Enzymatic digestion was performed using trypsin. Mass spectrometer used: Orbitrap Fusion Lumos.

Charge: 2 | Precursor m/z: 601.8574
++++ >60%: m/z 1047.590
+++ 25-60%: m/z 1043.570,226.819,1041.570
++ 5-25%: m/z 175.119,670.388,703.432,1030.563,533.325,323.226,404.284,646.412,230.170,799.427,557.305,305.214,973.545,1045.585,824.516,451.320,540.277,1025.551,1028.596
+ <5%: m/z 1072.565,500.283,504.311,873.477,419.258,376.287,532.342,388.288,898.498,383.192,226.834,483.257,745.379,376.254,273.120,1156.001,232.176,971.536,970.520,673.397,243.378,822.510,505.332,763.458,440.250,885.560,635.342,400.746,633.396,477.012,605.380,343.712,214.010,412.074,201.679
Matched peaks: 175.12 (y1 +R), 500.28 (y4 +PID), 557.31 (y5 +G), 670.39 (y6 +I), 799.43 (y7 +E), 404.28 (b1 +[TMTpro]-V), 533.33 (b2 +E), 646.41 (b3 +I), 703.43 (b4 +G), 1028.60 (b7 +PID), 273.12 (y2-NH3), 483.26 (y4-NH3), 540.28 (y5-NH3), 376.29 (a1), 505.33 (a2), 383.19 (GPID internal), 305.21 (tag ion)
Potential peptides:
* [TMTpro]-VEIGPIDR (prob. 98%)
PTMs: a TMTpro tag on the N-terminus; Backbone bonds with an ion: 5 of 7; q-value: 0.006; Measured neutral mass: 1201.700 Da